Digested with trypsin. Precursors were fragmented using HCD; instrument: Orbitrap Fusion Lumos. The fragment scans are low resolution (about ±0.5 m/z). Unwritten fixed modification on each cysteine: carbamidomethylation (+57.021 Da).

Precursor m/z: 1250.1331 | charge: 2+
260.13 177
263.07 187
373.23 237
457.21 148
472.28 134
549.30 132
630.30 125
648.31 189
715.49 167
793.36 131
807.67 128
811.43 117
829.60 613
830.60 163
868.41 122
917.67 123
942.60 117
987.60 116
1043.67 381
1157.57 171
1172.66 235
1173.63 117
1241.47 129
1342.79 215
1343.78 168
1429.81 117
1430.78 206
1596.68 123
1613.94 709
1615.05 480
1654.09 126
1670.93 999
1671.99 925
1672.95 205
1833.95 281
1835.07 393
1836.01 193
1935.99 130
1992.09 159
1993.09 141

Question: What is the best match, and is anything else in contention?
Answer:
- VYSSAGTYGPSSGLETINQDVIIK - very strong, 99%

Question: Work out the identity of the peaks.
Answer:
260.13,y2
373.23,y3
472.28,y4
715.49,y6
829.60,y7
942.60,y8
1043.67,y9
1172.66,y10
1342.79,y12
1429.81,y13
1613.94,y15
807.67,y15^2+
1670.93,y16
1833.95,y17
917.67,y17^2+
1992.09,y19
263.07,b2
1157.57,b12
987.60,y19-H2O^2+
648.31,b7-H2O
811.43,b8-H2O
868.41,b9-H2O
1241.47,precursor-H2O^2+
830.60,y7 isotope
1173.63,y10 isotope
1343.78,y12 isotope
1615.05,y15 isotope
1671.99,y16 isotope
1835.07,y17 isotope
1993.09,y19 isotope

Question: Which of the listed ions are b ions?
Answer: b2 and b12.

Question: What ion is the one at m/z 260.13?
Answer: m/z 260.13 is labelled y2, which refers to the last 2 residues (IK), charge 1+.

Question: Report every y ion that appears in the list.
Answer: y2, y3, y4, y6, y7, y8, y9, y10, y12, y13, y15, y16, y17 and y19.

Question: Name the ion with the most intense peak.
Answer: m/z 1670.93, ion y16, the last 16 residues (GPSSGLETINQDVIIK), charge 1+.